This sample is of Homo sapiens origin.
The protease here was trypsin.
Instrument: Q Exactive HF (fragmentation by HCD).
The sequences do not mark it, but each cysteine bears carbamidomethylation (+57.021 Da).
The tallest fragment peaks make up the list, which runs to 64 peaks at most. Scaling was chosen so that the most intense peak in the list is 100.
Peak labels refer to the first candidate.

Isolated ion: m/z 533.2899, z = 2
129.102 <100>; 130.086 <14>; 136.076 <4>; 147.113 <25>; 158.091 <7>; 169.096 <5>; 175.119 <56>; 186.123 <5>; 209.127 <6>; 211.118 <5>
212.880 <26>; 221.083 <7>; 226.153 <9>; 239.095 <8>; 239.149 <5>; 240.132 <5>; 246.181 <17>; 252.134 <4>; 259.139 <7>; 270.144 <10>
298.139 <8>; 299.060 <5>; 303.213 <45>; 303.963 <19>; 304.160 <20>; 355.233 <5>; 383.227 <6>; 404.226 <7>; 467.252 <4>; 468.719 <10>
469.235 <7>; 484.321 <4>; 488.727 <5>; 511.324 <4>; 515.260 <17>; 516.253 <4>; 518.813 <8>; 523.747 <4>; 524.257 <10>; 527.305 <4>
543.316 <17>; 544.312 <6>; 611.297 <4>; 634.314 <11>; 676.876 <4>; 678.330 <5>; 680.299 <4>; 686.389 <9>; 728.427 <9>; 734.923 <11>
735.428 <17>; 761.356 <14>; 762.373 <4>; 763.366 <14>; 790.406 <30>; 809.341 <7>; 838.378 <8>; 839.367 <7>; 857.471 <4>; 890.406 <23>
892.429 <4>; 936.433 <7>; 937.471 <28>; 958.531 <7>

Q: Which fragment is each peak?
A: 175.119 = y_1 +R, 303.213 = y_2 +K, 634.314 = y_5 +ESD, 790.406 = y_7 +GV, 937.471 = y_8 +F, 469.235 = y_8^2, 763.366 = b_7, 158.091 = y_1-NH3

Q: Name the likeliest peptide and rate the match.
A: KFGVESDKR
Probability correct: 0.99
Also possible: nothing close

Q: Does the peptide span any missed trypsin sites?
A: 2 found, after K1 and K8.

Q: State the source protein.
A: Pericentriolar material 1 protein (PCM1, Q15154), residues 51 to 59.

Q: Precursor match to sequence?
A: The error is +3.6 ppm, given a calculated m/z of 533.2880.

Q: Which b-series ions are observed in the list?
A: b7.